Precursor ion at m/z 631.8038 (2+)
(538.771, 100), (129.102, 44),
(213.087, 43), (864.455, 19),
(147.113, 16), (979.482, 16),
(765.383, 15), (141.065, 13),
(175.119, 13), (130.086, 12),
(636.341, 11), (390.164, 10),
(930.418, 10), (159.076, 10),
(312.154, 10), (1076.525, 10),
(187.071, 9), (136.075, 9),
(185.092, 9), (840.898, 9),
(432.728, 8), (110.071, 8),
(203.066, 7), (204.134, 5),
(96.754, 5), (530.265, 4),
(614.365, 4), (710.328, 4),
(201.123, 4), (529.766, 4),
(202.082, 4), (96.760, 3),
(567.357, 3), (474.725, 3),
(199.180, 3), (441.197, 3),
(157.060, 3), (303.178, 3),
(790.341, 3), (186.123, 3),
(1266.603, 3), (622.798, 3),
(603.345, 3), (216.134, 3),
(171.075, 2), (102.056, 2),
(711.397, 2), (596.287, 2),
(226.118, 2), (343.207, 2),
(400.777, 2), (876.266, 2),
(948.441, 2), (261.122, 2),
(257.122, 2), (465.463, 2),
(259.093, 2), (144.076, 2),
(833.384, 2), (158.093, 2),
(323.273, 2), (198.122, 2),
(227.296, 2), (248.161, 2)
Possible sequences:
* ADPDVEFRGEK	very high, 98%
PTMs: none
Theoretical neutral mass: 1261.5939 Da
Bond coverage: 8 of 10
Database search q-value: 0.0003
Ions assigned: imm(E) = 102.056; y1-H2O = 129.102; y1-NH3 = 130.086; y1 = 147.113; a2 = 159.076; int. DP-CO = 185.092; b2 = 187.071; int. DP = 213.087; int. PDV = 312.154; y7++ = 432.728; int. PDVE = 441.197; y9-H2O++ = 529.766; y9-NH3++ = 530.265; y9++ = 538.771; y10++ = 596.287; precursor-H2O++ = 622.798; y5 = 636.341; y6 = 765.383; y7 = 864.455; b8 = 930.418; y8 = 979.482; y9 = 1076.525

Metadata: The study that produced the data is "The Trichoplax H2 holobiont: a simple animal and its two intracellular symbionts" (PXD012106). The sample comes from Trichoplax sp. H2. Sample details: material: whole animals. Digested with trypsin. Spectra from Q Exactive, fragmentation method HCD.